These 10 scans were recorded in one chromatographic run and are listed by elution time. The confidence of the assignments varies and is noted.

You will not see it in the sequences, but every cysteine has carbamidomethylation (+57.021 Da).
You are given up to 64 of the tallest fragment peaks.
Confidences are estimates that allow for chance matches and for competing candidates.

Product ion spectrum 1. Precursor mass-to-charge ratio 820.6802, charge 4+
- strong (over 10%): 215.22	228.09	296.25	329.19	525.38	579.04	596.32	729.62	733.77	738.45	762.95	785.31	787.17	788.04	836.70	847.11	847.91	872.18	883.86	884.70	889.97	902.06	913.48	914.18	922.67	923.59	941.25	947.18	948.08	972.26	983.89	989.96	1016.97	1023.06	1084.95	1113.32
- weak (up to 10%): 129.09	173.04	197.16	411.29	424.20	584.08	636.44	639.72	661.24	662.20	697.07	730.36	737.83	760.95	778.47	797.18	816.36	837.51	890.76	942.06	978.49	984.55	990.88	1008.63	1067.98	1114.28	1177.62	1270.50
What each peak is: y4 at 525.38, y5 at 596.32, y11++ at 579.04, y12++ at 636.44, y14++ at 729.62, y15++ at 787.17, y16++ at 836.70, y17++ at 872.18, y18++ at 922.67, y19++ at 972.26, y21++ at 1084.95, y23+++ at 785.31, y25+++ at 847.11, y29+++ at 989.96, b2 at 215.22, y3-NH3 at 411.29, y7-H2O at 778.47, b2-H2O at 197.16, b3-H2O at 296.25, b4-H2O at 424.20, y27+++ or y18-H2O++ at 913.48, b22++ or y22++ at 1113.32, precursor-H2O++++ at 816.36
Top candidate: LTVQTAQGQKGPQVTAVN(deam)SVDTSTAEAAPPRR
Conf.: 0.90
Could also be: none in contention
Theoretical neutral mass: 3278.6855 Da; Matched intensity: 54%; Backbone bonds with an ion: 15 of 31; Order not shown by the fragments: L1-T2, Q4-Q7, G8-Q9, K10-G11, P12-Q13, S19-V20, T22-A27, P29-R32

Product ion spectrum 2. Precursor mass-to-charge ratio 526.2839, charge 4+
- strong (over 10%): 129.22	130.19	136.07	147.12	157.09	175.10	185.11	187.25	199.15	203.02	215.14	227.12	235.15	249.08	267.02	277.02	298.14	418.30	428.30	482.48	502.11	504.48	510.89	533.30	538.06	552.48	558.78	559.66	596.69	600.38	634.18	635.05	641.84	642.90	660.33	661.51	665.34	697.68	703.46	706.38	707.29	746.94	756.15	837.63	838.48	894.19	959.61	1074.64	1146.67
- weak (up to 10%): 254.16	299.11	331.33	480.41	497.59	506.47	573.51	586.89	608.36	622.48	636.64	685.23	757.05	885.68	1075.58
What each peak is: y1 at 147.12, y4 at 418.30, y5 at 533.30, y6 at 661.51, y6++ at 331.33, y9 at 959.61, y9++ at 480.41, y10 at 1074.64, y10++ at 538.06, y11++ at 573.51, y12++ at 641.84, y13++ at 706.38, y14++ at 756.15, y14+++ at 504.48, y15++ at 837.63, y15+++ at 558.78, y16++ at 894.19, y16+++ at 596.69, y17+++ at 634.18, b2 at 203.02, b2-H2O at 185.11, b3-H2O at 298.14, a2 at 175.10, imm. Y at 136.07
Top candidate: TTLLYVEHAN(deam)GQIKDGTLK
Conf.: 0.98
Could also be: none in contention
Theoretical neutral mass: 2101.1055 Da; Matched intensity: 55%; Backbone bonds with an ion: 13 of 18; Order not shown by the fragments: G11-I13, G16-L18

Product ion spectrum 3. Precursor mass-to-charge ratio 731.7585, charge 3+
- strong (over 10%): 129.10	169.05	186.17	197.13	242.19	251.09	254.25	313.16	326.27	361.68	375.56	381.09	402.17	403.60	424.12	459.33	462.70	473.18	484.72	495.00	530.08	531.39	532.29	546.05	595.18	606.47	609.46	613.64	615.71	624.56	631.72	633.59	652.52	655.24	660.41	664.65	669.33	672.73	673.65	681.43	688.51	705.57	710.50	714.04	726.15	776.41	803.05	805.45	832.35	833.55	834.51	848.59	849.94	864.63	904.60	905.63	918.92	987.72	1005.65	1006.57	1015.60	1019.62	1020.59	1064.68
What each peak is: y5 at 532.29, y6 at 633.59, y8 at 833.55, y9 at 904.60, y10 at 1005.65, y14++ at 673.65, b6 at 652.52, b7++ at 375.56, b8 at 848.59, b12++ at 595.18, precursor-H2O+++ at 726.15, y8 iso1 at 834.51, y9 iso1 at 905.63, y10 iso1 at 1006.57
Top candidate: (carb)-VGKKPVPVPSGVTATVTGQTVK
Conf.: 0.25
Could also be: VGK(carb)KPVPVPSGVTATVTGQTVK (confidence 0.10); VGKK(carb)PVPVPSGVTATVTGQTVK (confidence 0.05); something unlisted (confidence 0.60)

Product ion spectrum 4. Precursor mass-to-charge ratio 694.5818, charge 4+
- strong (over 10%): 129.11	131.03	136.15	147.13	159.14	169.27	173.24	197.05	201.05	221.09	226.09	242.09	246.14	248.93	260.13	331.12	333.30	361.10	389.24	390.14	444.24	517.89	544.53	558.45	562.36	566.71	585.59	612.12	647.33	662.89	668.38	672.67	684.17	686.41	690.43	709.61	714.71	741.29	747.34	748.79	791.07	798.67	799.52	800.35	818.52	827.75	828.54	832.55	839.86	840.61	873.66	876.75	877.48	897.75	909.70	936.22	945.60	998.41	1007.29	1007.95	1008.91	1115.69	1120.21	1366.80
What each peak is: y1 at 147.13, y2 at 333.30, y8++ at 517.89, y12 at 1366.80, y12++ at 684.17, y15++ at 827.75, y18++ at 1007.29, b3 at 260.13, y1-H2O at 129.11, y15-H2O++ at 818.52, b3-H2O at 242.09, b4-H2O at 389.24, a2 at 131.03, y6 or y14++ at 798.67, precursor-H2O++++ at 690.43, imm. Y at 136.15
Top candidate: SATFMPKPVYGDN(deam)GSGMHVHQSIWK
Conf.: 0.85
Could also be: something unlisted (confidence 0.15)
Theoretical neutral mass: 2774.2945 Da; Matched intensity: 30%; Backbone bonds with an ion: 7 of 24; Source protein: Glutamine synthetase (glnA, A0A1S1P5A7); Order not shown by the fragments: S1-T3, F4-K7, P8-Y10, G11-N13, G14-M17, H18-I23

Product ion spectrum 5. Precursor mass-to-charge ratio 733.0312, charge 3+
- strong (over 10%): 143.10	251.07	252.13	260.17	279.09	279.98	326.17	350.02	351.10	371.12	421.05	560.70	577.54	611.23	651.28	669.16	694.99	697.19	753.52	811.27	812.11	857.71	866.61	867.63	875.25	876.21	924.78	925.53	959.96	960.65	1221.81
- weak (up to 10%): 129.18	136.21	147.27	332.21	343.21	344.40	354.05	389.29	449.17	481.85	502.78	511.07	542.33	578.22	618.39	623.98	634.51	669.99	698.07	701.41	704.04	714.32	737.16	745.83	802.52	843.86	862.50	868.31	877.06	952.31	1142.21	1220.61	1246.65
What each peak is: y1 at 147.27, y2 at 260.17, y10 at 1220.61, y10++ at 611.23, y12++ at 697.19, y13++ at 753.52, y13+++ at 502.78, y14++ at 811.27, y15++ at 875.25, y16++ at 924.78, y17++ at 959.96, y18+++ at 694.99, b2 at 279.09, b3 at 350.02, b4 at 449.17, b8 at 862.50, y1-H2O at 129.18, y3-H2O at 371.12, b3-H2O at 332.21, a2 at 251.07, imm. Y at 136.21, b3 iso1 at 351.10
Top candidate: DYAVQDLGN(deam)GRTEFQIELK
Conf.: 0.80
Could also be: DYAVQDLGNGRTEFQ(deam)IELK (confidence 0.10)
Source protein: Small ribosomal subunit protein uS8 (rpsH, A0A1S1PAI5)

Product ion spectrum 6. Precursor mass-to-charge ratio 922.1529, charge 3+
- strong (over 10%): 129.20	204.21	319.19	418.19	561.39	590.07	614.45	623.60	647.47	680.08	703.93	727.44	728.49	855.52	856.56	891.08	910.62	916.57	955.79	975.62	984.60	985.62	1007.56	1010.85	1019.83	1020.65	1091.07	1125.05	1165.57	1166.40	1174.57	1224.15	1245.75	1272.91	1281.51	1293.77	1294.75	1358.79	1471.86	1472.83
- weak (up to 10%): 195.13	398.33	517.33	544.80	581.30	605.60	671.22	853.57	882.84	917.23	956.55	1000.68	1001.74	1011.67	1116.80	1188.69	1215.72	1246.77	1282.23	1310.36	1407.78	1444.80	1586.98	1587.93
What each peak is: y2 at 204.21, y3 at 319.19, y4 at 418.19, y5 at 517.33, y7 at 727.44, y9 at 855.52, y10 at 984.60, y11++ at 561.39, y12++ at 590.07, y13 at 1293.77, y13++ at 647.47, y14++ at 703.93, b3 at 398.33, b7 at 853.57, b8 at 1000.68, b10 at 1188.69, b11 at 1245.75, b11++ at 623.60, b12 at 1358.79, b13 at 1471.86, b14 at 1586.98, b16++ at 891.08, b17++ at 955.79, b19++ at 1019.83, b21++ at 1125.05, b24++ at 1281.51, y1-H2O at 129.20, y21-H2O++ at 1091.07, b12++ or b19+++ at 680.08, precursor-H2O+++ at 916.57, y7 iso1 at 728.49, y10 iso1 at 985.62, b11 iso1 at 1246.77, b13 iso1 at 1472.83, b14 iso1 at 1587.93
Top candidate: QLRPAWTFSTGLLN(deam)GHEGAPLVVDGK
Conf.: 0.95
Could also be: none in contention
Theoretical neutral mass: 2763.4344 Da; Matched intensity: 67%; Backbone bonds with an ion: 16 of 25; Order not shown by the fragments: Q1-R3, P4-T7, S9-T10, G18-A19, P20-L21, G25-K26

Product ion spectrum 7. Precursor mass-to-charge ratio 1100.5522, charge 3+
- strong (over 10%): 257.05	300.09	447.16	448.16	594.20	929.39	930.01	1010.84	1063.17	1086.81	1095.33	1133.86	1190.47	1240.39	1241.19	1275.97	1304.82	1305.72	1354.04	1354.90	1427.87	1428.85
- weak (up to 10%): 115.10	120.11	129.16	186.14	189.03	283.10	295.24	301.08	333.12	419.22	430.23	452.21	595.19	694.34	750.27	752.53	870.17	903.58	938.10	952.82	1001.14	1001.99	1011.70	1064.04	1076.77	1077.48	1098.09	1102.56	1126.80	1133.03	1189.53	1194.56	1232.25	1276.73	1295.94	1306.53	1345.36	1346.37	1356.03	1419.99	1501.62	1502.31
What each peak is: y17++ at 929.39, y18++ at 1010.84, y20++ at 1133.03, y21++ at 1189.53, y22++ at 1240.39, y23++ at 1275.97, y25++ at 1354.04, b1 at 115.10, b3 at 300.09, b4 at 447.16, b5 at 594.20, b7 at 750.27, b26+++ at 952.82, y1-H2O at 129.16, b3-NH3 at 283.10, b4-NH3 at 430.23, a4 at 419.22, imm. F at 120.11, b4 iso1 at 448.16, b5 iso1 at 595.19
Top candidate: (carb)-AGQFFVGATLNMYPGPKGDRQNYEGLGQIK
Conf.: 0.40
Could also be: something unlisted (confidence 0.60)

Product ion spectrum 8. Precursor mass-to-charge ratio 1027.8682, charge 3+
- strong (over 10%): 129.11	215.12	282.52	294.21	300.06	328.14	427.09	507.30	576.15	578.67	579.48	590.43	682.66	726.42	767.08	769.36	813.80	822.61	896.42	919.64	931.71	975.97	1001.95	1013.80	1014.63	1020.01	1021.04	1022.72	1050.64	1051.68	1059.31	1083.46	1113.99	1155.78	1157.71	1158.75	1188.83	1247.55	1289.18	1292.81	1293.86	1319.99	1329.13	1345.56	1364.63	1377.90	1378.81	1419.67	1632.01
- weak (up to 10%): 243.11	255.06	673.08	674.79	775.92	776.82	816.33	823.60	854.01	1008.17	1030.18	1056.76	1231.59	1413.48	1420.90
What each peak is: y2 at 294.21, y4 at 507.30, y7 at 822.61, y9 at 1050.64, y11 at 1292.81, y12++ at 682.66, y16+++ at 578.67, y17++ at 896.42, y25++ at 1377.90, b2 at 215.12, b3 at 328.14, b4 at 427.09, b5 at 590.43, b12++ at 674.79, b13 at 1419.67, b14++ at 767.08, b15 at 1632.01, b15++ at 816.33, y1-H2O at 129.11, a3 at 300.06, y7 iso1 at 823.60
Top candidate: (carb)-NGIVYTLDRTDGALVSANKLDDTVNVFK
Conf.: 0.85
Could also be: something unlisted (confidence 0.15)
Theoretical neutral mass: 3080.5778 Da; Matched intensity: 34%; Backbone bonds with an ion: 15 of 27; Order not shown by the fragments: N1-G2, T6-D11, N18-K19, L20-D21, D22-V24, N25-V26, F27-K28

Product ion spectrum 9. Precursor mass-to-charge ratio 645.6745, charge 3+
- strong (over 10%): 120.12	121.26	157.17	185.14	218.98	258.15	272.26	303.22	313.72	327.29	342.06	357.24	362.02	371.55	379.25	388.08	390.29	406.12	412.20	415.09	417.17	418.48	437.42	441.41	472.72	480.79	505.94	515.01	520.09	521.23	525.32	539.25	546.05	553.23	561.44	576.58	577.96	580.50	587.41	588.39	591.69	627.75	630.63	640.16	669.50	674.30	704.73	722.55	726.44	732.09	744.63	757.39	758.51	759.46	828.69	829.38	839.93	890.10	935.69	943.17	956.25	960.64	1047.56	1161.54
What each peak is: y3 at 303.22, y4 at 417.17, y6 at 587.41, y8 at 757.39, y8++ at 379.25, y9 at 828.69, b2 at 185.14, b3 at 272.26, b10 at 960.64, b10++ at 480.79, a2 or y1-H2O at 157.17, precursor-H2O+++ at 640.16, imm. F at 120.12, y6 iso1 at 588.39, y8 iso1 at 758.51
Top candidate: ALSFN(deam)GLANAFAIGGINAGR
Conf.: 0.95
Could also be: none in contention
Theoretical neutral mass: 1934.0010 Da; Matched intensity: 43%; Backbone bonds with an ion: 8 of 19; Order not shown by the fragments: A1-L2, F4-A10, I13-G14, G15-I16, A18-R20

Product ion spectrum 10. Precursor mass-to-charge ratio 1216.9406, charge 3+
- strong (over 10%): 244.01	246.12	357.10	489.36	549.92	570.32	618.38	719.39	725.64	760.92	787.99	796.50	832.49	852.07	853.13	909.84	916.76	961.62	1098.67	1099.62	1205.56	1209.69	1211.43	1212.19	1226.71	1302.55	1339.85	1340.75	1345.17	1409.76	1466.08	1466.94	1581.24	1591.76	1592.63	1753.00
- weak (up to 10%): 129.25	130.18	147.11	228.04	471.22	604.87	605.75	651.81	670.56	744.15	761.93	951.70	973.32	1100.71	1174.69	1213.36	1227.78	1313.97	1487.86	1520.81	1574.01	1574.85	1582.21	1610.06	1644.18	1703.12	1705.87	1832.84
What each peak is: y1 at 147.11, y2 at 246.12, y5 at 489.36, y6 at 618.38, y7 at 719.39, y8 at 832.49, y9 at 961.62, y10 at 1098.67, y10++ at 549.92, y11 at 1226.71, y12 at 1339.85, y12++ at 670.56, y14 at 1574.01, y15++ at 852.07, y17++ at 973.32, y25++ at 1409.76, b3 at 244.01, b4 at 357.10, b5 at 471.22, b6 at 570.32, b13 at 1302.55, b13++ at 651.81, b14++ at 725.64, b15 at 1520.81, b15++ at 760.92, b16 at 1591.76, b16++ at 796.50, b17++ at 853.13, b18++ at 909.84, b27++ at 1466.08, y1-H2O at 129.25, y2-H2O at 228.04, y11-NH3 at 1209.69, y27-H2O++ at 1487.86, y13++ or b8 at 744.15, y24+++ or y16++ at 916.76, y10 iso1 at 1099.62, y11 iso1 at 1227.78, y12 iso1 at 1340.75
Top candidate: (fo)-SAGLNVSSSAREDFAALLEESFLQHEITEGSVVK
Conf.: 0.90
Could also be: none in contention
Theoretical neutral mass: 3647.7955 Da; Matched intensity: 61%; Backbone bonds with an ion: 23 of 33; Source protein: 30S ribosomal protein S1 (rpsA, A0A1S1P200); Order not shown by the fragments: S1-G3, A10-D13, S21-F22, G30-V32

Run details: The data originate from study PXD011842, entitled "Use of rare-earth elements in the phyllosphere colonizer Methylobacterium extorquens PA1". Taxonomy: Methylorubrum extorquens PA1. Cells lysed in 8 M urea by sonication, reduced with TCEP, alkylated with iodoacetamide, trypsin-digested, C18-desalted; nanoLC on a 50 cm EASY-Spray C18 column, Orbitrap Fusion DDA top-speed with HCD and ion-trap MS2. Conditions of this sample: strain: PA1; material: bacterial cells. Digested with trypsin. The mass spectrometer used was Orbitrap Fusion, with HCD as the fragmentation method. Low-resolution MS/MS; allow 0.5 m/z on fragment masses.